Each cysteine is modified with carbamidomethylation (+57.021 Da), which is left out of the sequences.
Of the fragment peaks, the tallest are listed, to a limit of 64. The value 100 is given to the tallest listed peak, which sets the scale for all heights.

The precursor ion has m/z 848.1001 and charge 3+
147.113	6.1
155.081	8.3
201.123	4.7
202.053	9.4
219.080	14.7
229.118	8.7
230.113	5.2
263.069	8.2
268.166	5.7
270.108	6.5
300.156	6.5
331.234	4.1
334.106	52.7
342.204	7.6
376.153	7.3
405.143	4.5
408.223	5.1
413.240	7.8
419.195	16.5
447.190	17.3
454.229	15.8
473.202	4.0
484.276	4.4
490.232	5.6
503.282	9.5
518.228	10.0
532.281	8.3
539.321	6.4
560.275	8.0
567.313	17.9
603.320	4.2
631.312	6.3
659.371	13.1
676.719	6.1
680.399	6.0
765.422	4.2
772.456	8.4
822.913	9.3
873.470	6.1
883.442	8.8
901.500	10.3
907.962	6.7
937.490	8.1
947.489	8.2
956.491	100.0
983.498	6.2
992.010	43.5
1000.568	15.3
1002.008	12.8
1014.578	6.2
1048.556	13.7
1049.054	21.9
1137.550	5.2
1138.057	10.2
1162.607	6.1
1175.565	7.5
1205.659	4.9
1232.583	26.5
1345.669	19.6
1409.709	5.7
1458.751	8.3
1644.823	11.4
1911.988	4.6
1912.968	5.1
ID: AM(+15.99)DLLAPGIGEIIGGSQREDNLEK (confident, 99%)
Modifications: oxidation on M2; Elemental formula: C107H180N30O39S; Error: +1.6 ppm; Bond coverage: 13 of 23; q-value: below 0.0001; From protein: Asparagine--tRNA ligase (asnS, Q6MP15); Protein positions: 427-450; Taxon: Bdellovibrio bacteriovorus; Measured neutral mass: 2541.278 Da
Annotated peaks: 147.113 -> y1 | 155.081 -> b2-CH4SO | 201.123 -> internal DL-CO | 219.080 -> b2 | 229.118 -> internal DL | 263.069 -> internal M(+15.99)D | 268.166 -> internal PGI | 270.108 -> b3-CH4SO | 300.156 -> internal IGE | 334.106 -> b3 | 342.204 -> internal DLL | 376.153 -> internal M(+15.99)DL | 413.240 -> internal DLLA | 419.195 -> a4 | 447.190 -> b4 | 454.229 -> internal PGIGE | 503.282 -> y4 | 532.281 -> a5 | 560.275 -> b5 | 567.313 -> b6-CH4SO | 603.320 -> a6 | 631.312 -> b6 | 822.913 -> y15^2+ | 907.962 -> y17^2+ | 947.489 -> y18-H2O^2+ | 956.491 -> y18^2+ | 983.498 -> y19-NH3^2+ | 992.010 -> y19^2+ | 1048.556 -> y20^2+ | 1049.054 -> y20^2+ M+1 | 1162.607 -> y22^2+ | 1175.565 -> y10 | 1232.583 -> y11 | 1345.669 -> y12 | 1458.751 -> y13 | 1644.823 -> y15 | 1911.988 -> y18

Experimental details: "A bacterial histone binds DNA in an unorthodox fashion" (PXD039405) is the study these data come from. Sample conditions: organism: Bdellovibrio bacteriovorus; material: cells; extract: whole cell extract; method: Q Exactive, HCD, 120 min gradient. Peptides were generated by digestion with trypsin. Tandem mass spectra were obtained by HCD.